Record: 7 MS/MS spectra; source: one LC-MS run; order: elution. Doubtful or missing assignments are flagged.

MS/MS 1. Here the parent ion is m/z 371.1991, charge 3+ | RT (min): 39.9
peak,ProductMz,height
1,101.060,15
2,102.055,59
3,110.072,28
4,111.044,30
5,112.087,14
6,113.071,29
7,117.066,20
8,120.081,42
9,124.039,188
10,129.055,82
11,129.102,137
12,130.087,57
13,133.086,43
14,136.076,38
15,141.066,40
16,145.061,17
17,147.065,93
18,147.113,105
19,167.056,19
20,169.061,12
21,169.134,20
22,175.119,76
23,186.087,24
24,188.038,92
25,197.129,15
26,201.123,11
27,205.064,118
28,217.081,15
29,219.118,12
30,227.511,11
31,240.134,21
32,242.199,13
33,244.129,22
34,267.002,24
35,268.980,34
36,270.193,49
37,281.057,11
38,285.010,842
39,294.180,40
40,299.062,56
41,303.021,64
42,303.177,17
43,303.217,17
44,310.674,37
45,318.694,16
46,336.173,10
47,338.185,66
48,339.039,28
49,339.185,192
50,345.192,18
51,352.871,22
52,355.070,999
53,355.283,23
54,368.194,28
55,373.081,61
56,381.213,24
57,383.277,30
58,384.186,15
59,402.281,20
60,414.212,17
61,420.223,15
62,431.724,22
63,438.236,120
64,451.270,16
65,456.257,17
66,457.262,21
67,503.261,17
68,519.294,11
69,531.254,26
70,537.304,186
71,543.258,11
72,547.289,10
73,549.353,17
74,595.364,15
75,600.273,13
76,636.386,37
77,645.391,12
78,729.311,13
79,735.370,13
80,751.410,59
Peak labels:
- 175.119: y1 +R
- 303.177: y2 +Q
- 414.212: y3 +E[Dehydrated]
- 543.258: y4 +E
- 600.273: y5 +G
- 729.311: y6 +E
- 270.193: b2 +RL
- 383.277: b3 +L
- 242.199: a2
- 355.283: a3
- 102.055: immonium E
- 112.087: immonium R-NH3
Matches:
#1 RLLEGEE[Dehydrated]QR [0.20]
#2 RLLEGE[Dehydrated]EQR [0.15]

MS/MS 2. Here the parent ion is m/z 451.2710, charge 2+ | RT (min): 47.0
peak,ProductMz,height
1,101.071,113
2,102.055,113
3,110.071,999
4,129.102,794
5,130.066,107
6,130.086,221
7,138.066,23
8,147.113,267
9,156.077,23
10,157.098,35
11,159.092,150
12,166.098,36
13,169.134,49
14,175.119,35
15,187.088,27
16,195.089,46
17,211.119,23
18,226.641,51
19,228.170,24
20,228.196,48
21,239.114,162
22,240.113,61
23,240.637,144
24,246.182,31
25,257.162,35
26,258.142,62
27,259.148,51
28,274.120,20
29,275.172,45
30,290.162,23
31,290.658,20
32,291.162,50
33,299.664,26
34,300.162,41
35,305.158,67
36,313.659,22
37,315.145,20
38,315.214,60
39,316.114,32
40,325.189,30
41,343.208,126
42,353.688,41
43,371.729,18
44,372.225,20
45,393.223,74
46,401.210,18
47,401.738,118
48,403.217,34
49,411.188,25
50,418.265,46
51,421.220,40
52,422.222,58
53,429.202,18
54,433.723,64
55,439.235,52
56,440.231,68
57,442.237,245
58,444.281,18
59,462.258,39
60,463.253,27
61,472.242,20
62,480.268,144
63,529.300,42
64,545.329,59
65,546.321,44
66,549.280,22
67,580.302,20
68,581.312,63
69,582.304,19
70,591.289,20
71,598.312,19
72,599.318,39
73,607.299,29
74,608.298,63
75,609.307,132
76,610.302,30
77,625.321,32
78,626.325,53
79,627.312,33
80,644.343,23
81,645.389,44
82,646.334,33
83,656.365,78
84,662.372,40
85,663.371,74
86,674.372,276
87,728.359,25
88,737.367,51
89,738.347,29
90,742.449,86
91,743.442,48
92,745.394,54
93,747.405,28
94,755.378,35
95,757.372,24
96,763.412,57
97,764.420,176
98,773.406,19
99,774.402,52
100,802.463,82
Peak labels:
- 147.113: y1 +K
- 246.182: y2 +V
- 545.329: y5 +GEL
- 674.372: y6 +E
- 802.463: y7 +K
- 401.738: y7++
- 228.170: b2 +VK
- 656.365: b6
- 129.102: y1-H2O
- 130.086: y1-NH3
- 393.223: y7-NH3++
- 102.055: immonium E
Matches:
#1 VKEGELVK [0.95]
Modified residues: none
Formula: C40H72N10O13
Precursor mass error: -0.6 ppm
Bond coverage: 5 of 7
Organism: Saccharomyces cerevisiae

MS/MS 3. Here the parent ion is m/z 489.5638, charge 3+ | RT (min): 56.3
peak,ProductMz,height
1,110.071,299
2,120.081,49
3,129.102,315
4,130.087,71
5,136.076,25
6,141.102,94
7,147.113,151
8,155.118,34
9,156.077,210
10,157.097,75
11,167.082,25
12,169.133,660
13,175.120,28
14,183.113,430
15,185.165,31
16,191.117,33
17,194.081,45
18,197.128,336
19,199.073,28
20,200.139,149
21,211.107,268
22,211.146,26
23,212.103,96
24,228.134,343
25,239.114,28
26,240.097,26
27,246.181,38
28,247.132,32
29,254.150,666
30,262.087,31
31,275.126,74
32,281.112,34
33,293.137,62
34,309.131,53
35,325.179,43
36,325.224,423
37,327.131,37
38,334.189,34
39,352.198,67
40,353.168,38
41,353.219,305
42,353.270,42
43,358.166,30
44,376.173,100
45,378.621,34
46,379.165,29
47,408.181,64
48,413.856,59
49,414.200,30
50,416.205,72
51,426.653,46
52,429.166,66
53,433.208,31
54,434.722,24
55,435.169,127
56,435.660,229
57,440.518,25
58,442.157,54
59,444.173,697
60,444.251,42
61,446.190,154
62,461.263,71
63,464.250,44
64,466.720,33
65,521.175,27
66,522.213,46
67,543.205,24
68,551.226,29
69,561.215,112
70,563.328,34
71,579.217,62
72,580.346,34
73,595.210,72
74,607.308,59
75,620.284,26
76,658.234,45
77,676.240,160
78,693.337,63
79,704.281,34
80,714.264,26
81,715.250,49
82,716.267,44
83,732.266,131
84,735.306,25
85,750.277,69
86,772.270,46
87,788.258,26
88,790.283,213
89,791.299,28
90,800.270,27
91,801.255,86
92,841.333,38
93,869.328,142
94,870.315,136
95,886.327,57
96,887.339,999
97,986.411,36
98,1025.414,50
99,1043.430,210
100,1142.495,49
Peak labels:
- 156.077: y1 +H
- 293.137: y2 +H
- 446.190: y3 +H[Oxidation]
- 561.215: y4 +D
- 281.112: y4++
- 676.240: y5 +D
- 790.283: y6 +N
- 887.339: y7 +P
- 444.173: y7++
- 986.411: y8 +V
- 1043.430: y9 +G
- 522.213: y9++
- 1142.495: y10 +V
- 620.284: y11++ +P
- 413.856: y11+++
- 228.134: b2 +LN
- 580.346: b6
- 275.126: y2-H2O
- 543.205: y4-H2O
- 658.234: y5-H2O
- 772.270: y6-H2O
- 869.328: y7-H2O
- 870.315: y7-NH3
- 435.169: y7-H2O++
- 435.660: y7-NH3++
- 1025.414: y9-H2O
- 211.107: b2-NH3
- 464.250: b5-NH3
- 200.139: a2
- 129.102: VG-CO internal
- 157.097: VG internal
- 169.133: PV-CO internal
- 197.128: PV internal
- 212.103: NP internal
- 254.150: PVG internal
- 327.131: PND internal
- 353.219: PVGV internal
- 442.157: PNDD internal
- 521.175: DDH[Oxidation]H internal
- 595.210: PNDDH[Oxidation] internal
- 732.266: PNDDH[Oxidation]H internal
- 110.071: immonium H
Matches:
#1 LNPVGVPNDDH[Oxidation]HH [0.60]
#2 LNPVGVPNDDHH[Oxidation]H [0.10]

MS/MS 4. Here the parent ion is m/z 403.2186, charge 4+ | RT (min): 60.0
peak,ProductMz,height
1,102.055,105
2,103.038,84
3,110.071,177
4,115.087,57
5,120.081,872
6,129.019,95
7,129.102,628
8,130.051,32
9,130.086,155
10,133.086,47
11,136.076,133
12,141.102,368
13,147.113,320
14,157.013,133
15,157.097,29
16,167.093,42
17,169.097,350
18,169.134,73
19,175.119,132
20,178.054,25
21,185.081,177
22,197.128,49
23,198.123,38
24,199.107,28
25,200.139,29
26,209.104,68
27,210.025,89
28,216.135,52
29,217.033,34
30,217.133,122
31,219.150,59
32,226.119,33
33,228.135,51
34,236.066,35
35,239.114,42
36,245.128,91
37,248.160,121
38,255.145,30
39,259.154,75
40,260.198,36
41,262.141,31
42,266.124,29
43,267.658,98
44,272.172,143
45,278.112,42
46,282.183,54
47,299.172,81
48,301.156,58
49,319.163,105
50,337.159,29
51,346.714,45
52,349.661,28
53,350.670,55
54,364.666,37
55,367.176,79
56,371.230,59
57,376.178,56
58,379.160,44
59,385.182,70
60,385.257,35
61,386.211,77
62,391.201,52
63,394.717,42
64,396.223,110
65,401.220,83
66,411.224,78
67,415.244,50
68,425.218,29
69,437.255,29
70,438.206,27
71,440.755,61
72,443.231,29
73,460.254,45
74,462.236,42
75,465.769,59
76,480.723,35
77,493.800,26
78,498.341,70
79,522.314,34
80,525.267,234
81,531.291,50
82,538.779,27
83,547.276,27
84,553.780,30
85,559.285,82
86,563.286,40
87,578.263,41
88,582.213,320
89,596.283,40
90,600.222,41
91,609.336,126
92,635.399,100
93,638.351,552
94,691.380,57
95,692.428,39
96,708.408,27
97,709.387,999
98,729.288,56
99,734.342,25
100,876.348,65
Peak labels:
- 175.119: y1 +R
- 272.172: y2 +P
- 385.257: y3 +L
- 498.341: y4 +L
- 692.428: y5 +H[Carbamidomethyl]
- 346.714: y5++
- 415.244: y6++ +H
- 465.769: y7++ +T
- 522.314: y8++ +L
- 209.104: b2 +AH
- 337.159: b3 +Q
- 438.206: b4 +T
- 391.201: b7++ +ELT
- 255.145: y2-NH3
- 102.055: immonium E
- 110.071: immonium H
Matches:
#1 AHQTELTHH[Carbamidomethyl]LLPR [0.25]
#2 AHQTELTH[Carbamidomethyl]HLLPR [0.10]

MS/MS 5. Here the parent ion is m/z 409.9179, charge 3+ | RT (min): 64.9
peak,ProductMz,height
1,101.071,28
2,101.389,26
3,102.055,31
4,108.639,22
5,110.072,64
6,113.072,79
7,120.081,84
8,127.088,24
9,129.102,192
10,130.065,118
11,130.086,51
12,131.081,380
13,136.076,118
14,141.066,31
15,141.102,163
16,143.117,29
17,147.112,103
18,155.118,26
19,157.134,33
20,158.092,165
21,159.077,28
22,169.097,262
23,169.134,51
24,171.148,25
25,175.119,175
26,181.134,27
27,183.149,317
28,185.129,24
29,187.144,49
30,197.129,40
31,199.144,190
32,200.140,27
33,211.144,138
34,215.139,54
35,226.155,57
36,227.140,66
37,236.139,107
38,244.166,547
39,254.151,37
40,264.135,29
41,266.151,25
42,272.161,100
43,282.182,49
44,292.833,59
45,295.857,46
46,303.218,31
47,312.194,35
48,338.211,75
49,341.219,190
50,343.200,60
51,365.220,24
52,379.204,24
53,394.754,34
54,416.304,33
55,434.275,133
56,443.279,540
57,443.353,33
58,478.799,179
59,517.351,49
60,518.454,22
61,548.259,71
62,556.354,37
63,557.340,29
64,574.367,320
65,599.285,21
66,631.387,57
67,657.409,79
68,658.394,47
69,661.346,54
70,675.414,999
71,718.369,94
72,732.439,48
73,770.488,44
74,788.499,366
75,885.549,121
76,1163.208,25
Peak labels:
- 175.119: y1 +R
- 303.218: y2 +K
- 517.351: y4 +TI
- 574.367: y5 +G
- 675.414: y6 +T
- 338.211: y6++
- 788.499: y7 +I
- 394.754: y7++
- 885.549: y8 +P
- 443.279: y8++
- 295.857: y8+++
- 478.799: y9++ +A
- 159.077: b1 +[Carbamidomethyl]-T
- 272.161: b2 +I
- 343.200: b3 +A
- 158.092: y1-NH3
- 200.140: y3-NH3++
- 556.354: y5-H2O
- 557.340: y5-NH3
- 657.409: y6-H2O
- 658.394: y6-NH3
- 770.488: y7-H2O
- 434.275: y8-H2O++
- 254.151: b2-H2O
- 131.081: a1
- 244.166: a2
- 141.102: AP-CO internal
- 157.134: IA-CO internal
- 169.097: AP internal
- 183.149: PI-CO internal
- 185.129: IA internal
- 187.144: IT-CO internal
- 197.129: IT-H2O internal
- 211.144: PI internal
- 215.139: IT internal
- 282.182: IAP internal
- 312.194: PIT internal
Matches:
#1 [Carbamidomethyl]-TIAPITGTIKR [0.85]
Modified residues: carbamidomethylation on the N-terminus
Formula: C54H98N16O16
Precursor mass error: -2.3 ppm
Bond coverage: 9 of 10
Organism: Saccharomyces cerevisiae

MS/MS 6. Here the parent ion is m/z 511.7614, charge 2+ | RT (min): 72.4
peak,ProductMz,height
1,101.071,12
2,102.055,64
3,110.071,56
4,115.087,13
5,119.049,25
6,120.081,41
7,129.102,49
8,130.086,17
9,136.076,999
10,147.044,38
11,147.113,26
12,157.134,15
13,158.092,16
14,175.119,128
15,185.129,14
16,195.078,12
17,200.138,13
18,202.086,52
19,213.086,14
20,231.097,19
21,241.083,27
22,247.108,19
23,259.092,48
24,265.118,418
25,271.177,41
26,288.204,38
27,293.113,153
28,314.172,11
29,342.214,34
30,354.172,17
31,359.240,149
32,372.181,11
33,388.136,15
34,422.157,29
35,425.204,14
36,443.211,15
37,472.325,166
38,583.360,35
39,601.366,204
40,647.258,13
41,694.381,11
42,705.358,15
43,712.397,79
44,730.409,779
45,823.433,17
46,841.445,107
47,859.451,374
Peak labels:
- 175.119: y1 +R
- 288.204: y2 +L
- 359.240: y3 +A
- 601.366: y5 +E[Methyl]V
- 730.409: y6 +E
- 859.451: y7 +E
- 293.113: b2 +YE
- 422.157: b3 +E
- 158.092: y1-NH3
- 271.177: y2-NH3
- 342.214: y3-NH3
- 583.360: y5-H2O
- 712.397: y6-H2O
- 841.445: y7-H2O
- 265.118: a2
- 157.134: AL-CO internal
- 185.129: AL internal
- 231.097: EE-CO internal
- 241.083: EE-H2O internal
- 259.092: EE internal
- 314.172: E[Methyl]VA internal
- 443.211: EE[Methyl]VA internal
- 102.055: immonium E
- 136.076: immonium Y
Matches:
#1 YEEE[Methyl]VALR [0.25]

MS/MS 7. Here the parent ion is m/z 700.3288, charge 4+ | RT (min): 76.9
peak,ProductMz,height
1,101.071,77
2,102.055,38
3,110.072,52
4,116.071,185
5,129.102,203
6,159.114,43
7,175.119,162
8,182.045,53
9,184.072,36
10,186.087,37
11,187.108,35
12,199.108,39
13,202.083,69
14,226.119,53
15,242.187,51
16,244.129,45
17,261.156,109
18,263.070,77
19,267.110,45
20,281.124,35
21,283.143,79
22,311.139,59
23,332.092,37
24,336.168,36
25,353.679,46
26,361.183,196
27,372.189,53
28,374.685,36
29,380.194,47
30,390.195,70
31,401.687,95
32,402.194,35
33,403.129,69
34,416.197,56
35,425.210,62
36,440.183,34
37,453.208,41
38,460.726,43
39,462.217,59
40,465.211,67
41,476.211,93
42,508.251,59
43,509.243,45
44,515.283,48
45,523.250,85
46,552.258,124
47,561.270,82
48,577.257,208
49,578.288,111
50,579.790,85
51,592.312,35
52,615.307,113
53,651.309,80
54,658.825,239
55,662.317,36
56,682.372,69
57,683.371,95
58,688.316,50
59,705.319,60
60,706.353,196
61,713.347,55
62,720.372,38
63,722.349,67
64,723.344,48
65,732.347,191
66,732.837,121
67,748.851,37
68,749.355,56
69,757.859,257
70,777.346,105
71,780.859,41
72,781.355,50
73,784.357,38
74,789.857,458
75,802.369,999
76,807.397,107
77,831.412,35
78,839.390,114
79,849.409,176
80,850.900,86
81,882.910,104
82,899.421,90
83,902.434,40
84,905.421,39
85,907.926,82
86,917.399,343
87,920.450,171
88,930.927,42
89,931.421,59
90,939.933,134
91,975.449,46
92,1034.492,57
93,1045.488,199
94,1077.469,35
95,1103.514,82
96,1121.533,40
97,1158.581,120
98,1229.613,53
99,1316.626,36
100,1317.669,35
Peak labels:
- 175.119: y1 +R
- 361.183: y3 +AD
- 476.211: y4 +D
- 577.257: y5 +T
- 705.319: y6 +Q
- 802.369: y7 +P
- 401.687: y7++
- 917.399: y8 +D
- 1045.488: y9 +K
- 523.250: y9++
- 1158.581: y10 +L
- 579.790: y10++
- 1229.613: y11 +A
- 615.307: y11++
- 1316.626: y12 +S
- 658.825: y12++
- 732.347: y13++ +M[Oxidation]
- 789.857: y14++ +D
- 839.390: y15++ +V
- 882.910: y16++ +S
- 939.933: y17++ +N
- 975.449: y18++ +A
- 199.108: b2 +TP
- 336.168: b3 +H
- 465.211: b4 +E
- 578.288: b5 +I
- 706.353: b6 +Q
- 353.679: b6++
- 849.409: b7 +E[Methyl]
- 425.210: b7++
- 920.450: b8 +A
- 460.726: b8++
- 1034.492: b9 +N
- 1121.533: b10 +S
- 561.270: b10++
- 784.357: y7-H2O
- 723.344: y13-H2O++
- 757.859: y14-CH4SO++
- 780.859: y14-H2O++
- 781.355: y14-NH3++
- 807.397: y15-CH4SO++
- 907.926: y17-CH4SO++
- 930.927: y17-H2O++
- 931.421: y17-NH3++
- 831.412: b7-H2O
- 416.197: b7-H2O++
- 902.434: b8-H2O
- 509.243: b9-NH3++
- 1103.514: b10-H2O
- 552.258: b10-H2O++
- 732.837: b13-H2O++
- 159.114: SV-CO internal
- 184.072: NS-H2O internal
- 186.087: AN internal
- 187.108: SV internal
- 202.083: NS internal
- 226.119: PQ internal
- 242.187: LK internal
- 244.129: KD internal
- 263.070: DM[Oxidation] internal
- 267.110: HE internal
- 372.189: ANSV internal
- 380.194: HEI internal
- 508.251: HEIQ internal
- 101.071: immonium Q
- 102.055: immonium E
- 110.072: immonium H
Matches:
#1 TPHEIQE[Methyl]ANSVDM[Oxidation]SALKDPQTDADR [0.90]
Modified residues: methylation on E7 and oxidation on M13
Formula: C114H184N34O46S
Precursor mass error: +1.3 ppm
Bond coverage: 22 of 24
Organism: Saccharomyces cerevisiae

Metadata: Material from Saccharomyces cerevisiae was analysed. The study asks how assembly of respiratory complex IV and ATP synthase (complex V) is coordinated in yeast mitochondria, identifying the protein Mra1 as a brake on complex IV assembly. Mitochondria from wild-type and knockout yeast were analysed by complexome profiling (blue-native gel slices) and by differential label-free proteomics of triplicate mitochondrial preparations. Sample details: material: mitochondria. Digestion was done with trypsin. Data were collected on Orbitrap Exploris 480.